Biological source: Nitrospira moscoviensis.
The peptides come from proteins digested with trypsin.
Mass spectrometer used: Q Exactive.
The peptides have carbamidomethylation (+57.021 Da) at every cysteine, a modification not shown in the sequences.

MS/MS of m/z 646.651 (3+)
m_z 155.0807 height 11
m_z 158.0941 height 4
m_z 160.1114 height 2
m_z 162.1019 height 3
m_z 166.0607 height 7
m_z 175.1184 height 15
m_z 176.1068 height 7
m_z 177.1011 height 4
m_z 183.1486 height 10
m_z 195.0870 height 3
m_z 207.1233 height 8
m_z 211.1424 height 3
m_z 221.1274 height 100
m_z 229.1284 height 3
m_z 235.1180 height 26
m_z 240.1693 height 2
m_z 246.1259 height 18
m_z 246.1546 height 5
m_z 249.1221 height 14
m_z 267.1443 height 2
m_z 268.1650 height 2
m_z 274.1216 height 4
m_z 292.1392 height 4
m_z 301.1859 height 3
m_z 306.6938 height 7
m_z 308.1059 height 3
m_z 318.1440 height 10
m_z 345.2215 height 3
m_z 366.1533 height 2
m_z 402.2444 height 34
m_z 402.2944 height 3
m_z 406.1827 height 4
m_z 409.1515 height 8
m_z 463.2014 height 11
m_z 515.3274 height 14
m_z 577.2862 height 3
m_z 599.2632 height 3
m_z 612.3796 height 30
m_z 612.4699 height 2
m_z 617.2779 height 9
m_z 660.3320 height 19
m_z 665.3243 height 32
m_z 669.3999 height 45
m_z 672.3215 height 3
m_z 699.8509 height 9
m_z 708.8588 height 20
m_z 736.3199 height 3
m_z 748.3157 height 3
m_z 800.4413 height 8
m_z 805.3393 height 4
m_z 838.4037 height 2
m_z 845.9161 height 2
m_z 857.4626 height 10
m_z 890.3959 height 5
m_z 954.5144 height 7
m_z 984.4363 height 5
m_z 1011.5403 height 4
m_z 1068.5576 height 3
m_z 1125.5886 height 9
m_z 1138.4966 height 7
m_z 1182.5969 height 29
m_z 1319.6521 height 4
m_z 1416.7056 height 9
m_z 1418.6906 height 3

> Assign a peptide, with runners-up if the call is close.
TFCIPHGGGGPGMGPIGVAR
Estimated confidence: very high

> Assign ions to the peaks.
221.1274 [a2] | 669.3999 [y7] | 402.2444 [y4] | 612.3796 [y6] | 1182.5969 [y14] | 235.1180 [internal PH] | 708.8588 [y16^2] | 660.3320 [y15^2] | 246.1259 [internal CI-28] | 175.1184 [y1] | 249.1221 [b2] | 515.3274 [y5] | 463.2014 [internal PHGGGG] | 155.0807 [internal GP] | 183.1486 [internal IP-28] | 857.4626 [y9] | 1416.7056 [y16] | 800.4413 [y8] | 409.1515 [b3] | 207.1233 [internal PH-28] | 1138.4966 [b12] | 306.6938 [y6^2] | 954.5144 [y10] | 984.4363 [b10] | 246.1546 [y2] | 274.1216 [internal CI] | 292.1392 [internal PHG] | 158.0941 [y1-17] | 1011.5403 [y11] | 1319.6521 [y15] | 406.1827 [internal PHGGG] | 1068.5576 [y12] | 345.2215 [y3] | 308.1059 [internal FC] | 211.1424 [internal IP] | 229.1284 [y2-17] | 195.0870 [internal HG] | 268.1650 [internal GPI]

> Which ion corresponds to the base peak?
The ion at m/z 221.1274 is a2, corresponding to the first 2 residues (TF), charge 1+, minus CO.